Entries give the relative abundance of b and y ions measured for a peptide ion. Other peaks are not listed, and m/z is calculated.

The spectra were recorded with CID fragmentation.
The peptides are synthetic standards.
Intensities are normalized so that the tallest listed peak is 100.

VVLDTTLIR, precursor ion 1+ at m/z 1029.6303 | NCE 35
401.287 3 y3
427.255 2 b4
502.335 4 y4
528.303 1 b5
603.382 100 y5
718.409 7 y6
742.435 6 b7
855.519 3 b8
930.562 3 y8

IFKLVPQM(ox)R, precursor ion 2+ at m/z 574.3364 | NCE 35
261.160 4 b2
323.671 1 y5²⁺
389.255 9 b3
444.260 55 y7²⁺
450.213 1 y3
502.339 32 b4
517.794 12 y8²⁺
547.266 100 y4
601.407 45 b5
646.334 55 y5
698.460 1 b6
759.418 51 y6
887.513 10 y7
973.554 1 b8

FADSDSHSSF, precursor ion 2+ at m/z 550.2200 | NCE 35
166.086 7 y1
219.113 28 b2
253.118 5 y2
334.140 16 b3
340.150 4 y3
421.172 6 b4
441.167 4 y8²⁺
467.680 23 b9²⁺
476.686 2 y9²⁺
477.209 6 y4
536.199 11 b5
564.241 10 y5
623.231 1 b6
679.268 12 y6
760.290 7 b7
766.300 27 y7
847.322 5 b8
881.327 100 y8
934.354 23 b9
952.364 11 y9

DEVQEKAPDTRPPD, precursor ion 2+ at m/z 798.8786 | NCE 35
245.077 3 b2
328.150 7 y3
344.145 4 b3
472.204 3 b4
484.251 3 y4
585.299 100 y5
601.246 13 b5
627.310 3 y11²⁺
635.307 2 b11²⁺
676.844 15 y12²⁺
700.326 3 y6
729.341 4 b6
732.360 4 b13²⁺
741.365 22 y13²⁺
868.416 38 y8
897.431 2 b8
996.511 15 y9
1012.458 36 b9
1125.553 7 y10
1253.612 1 y11
1269.607 7 b11

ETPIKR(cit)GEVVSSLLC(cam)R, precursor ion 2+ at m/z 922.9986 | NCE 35
335.150 4 y2
441.234 2 b4
448.234 5 y3
506.277 13 b9²⁺
560.295 2 y10²⁺
561.318 4 y4
569.329 2 b5
638.838 2 y11²⁺
642.843 2 b12²⁺
648.350 12 y5
699.385 2 b13²⁺
702.885 10 y12²⁺
726.414 5 b6
735.382 25 y6
759.427 1 y13²⁺
783.436 2 b7
807.953 59 y14²⁺
834.450 18 y7
858.477 33 y15²⁺
912.479 3 b8
933.519 16 y8
1011.547 2 b9
1062.561 6 y9
1110.615 6 b10
1119.583 100 y10
1197.647 5 b11
1276.668 25 y11
1284.679 4 b12
1397.763 2 b13
1404.763 4 y12
1510.848 2 b14
1517.847 1 y13
1670.878 2 b15

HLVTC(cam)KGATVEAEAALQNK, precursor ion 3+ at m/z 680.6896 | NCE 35
226.137 3 b4²⁺
251.150 19 b2
261.156 5 y2
306.152 2 b5²⁺
350.219 6 b3
370.200 1 b6²⁺
387.211 4 y7²⁺
389.214 6 y3
398.710 2 b7²⁺
422.730 2 y8²⁺
434.229 6 b8²⁺
451.266 4 b4
484.753 5 b9²⁺
487.251 2 y9²⁺
502.298 13 y4
534.287 14 b10²⁺
536.785 3 y10²⁺
573.336 19 y5
587.309 5 y11²⁺
598.808 14 b11²⁺
611.297 14 b5
622.828 16 y12²⁺
634.327 21 b12²⁺
644.373 51 y6
651.338 19 y13²⁺
698.848 15 b13²⁺
715.386 7 y14²⁺
734.367 16 b14²⁺
739.392 3 b6
769.885 23 b15²⁺
773.415 21 y7
795.401 7 y15²⁺
796.413 8 b7
826.427 17 b16²⁺
844.452 27 y8
845.925 26 y16²⁺
867.451 6 b8
890.457 23 b17²⁺
895.459 100 y17²⁺
947.478 16 b18²⁺
952.001 21 y18²⁺
968.498 4 b9
973.495 23 y9
1067.567 2 b10
1072.563 8 y10
1173.611 2 y11
1301.670 3 y13

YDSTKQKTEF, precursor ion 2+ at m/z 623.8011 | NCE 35
279.098 24 b2
295.129 4 y2
366.130 6 b3
390.716 2 y6²⁺
396.177 6 y3
426.217 3 b7²⁺
441.240 5 y7²⁺
467.177 10 b4
476.740 7 b8²⁺
484.756 98 y8²⁺
524.271 33 y4
541.262 100 b9²⁺
542.269 37 y9²⁺
595.272 10 b5
652.330 18 y5
723.331 13 b6
780.425 15 y6
851.426 29 b7
881.473 12 y7
952.473 11 b8
968.505 17 y8
1081.516 2 b9
1083.532 3 y9